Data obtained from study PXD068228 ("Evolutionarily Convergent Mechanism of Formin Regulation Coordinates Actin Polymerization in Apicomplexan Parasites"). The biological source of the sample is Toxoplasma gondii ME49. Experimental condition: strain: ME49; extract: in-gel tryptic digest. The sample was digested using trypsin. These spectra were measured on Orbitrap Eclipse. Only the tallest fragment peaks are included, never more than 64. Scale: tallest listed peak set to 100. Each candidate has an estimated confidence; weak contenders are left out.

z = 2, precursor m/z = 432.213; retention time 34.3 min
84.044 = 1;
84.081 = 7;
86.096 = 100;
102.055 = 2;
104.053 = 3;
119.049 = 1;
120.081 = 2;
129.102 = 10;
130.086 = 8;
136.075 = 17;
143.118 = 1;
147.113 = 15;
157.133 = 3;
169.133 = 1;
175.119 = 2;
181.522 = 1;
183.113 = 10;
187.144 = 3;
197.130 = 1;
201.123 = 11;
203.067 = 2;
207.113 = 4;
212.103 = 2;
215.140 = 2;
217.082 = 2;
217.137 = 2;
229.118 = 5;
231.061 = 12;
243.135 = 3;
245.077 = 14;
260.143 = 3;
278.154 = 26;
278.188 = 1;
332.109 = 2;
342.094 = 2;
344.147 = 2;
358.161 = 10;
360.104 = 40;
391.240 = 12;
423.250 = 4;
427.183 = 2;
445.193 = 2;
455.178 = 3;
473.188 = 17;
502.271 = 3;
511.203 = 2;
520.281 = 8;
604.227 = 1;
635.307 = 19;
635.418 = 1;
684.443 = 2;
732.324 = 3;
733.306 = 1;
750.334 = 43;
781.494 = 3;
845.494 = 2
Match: LDDELMK (0.99)
PTMs: none | Elemental formula: C36H62N8O14S | Calculated mass: 862.4106 Da | Cleavages seen: 6 of 6 | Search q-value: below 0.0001 | Protein: Eukaryotic translation initiation factor 3 subunit C (TGME49_294620, S8GL66) | Location: 452-458 | Precursor neutral mass: 862.411 Da | Residues whose order the peaks leave open: none
Identified fragments: 84.044 = imm(E-H2O); 84.081 = imm(K-NH3); 86.096 = imm(L/I); 102.055 = imm(E); 104.053 = imm(M); 129.102 = y1-H2O; 130.086 = y1-NH3; 147.113 = y1; 201.123 = a2; 203.067 = int. DD-CO; 215.140 = int. EL-CO; 217.082 = int. DE-CO; 229.118 = b2; 231.061 = int. DD; 243.135 = int. EL; 245.077 = int. DE; 260.143 = y2-H2O; 278.154 = y2; 342.094 = int. DDE-H2O; 344.147 = b3; 358.161 = int. DEL; 360.104 = int. DDE; 391.240 = y3; 445.193 = a4; 455.178 = b4-H2O; 473.188 = b4; 502.271 = y4-H2O; 520.281 = y4; 635.307 = y5; 732.324 = y6-H2O; 733.306 = y6-NH3; 750.334 = y6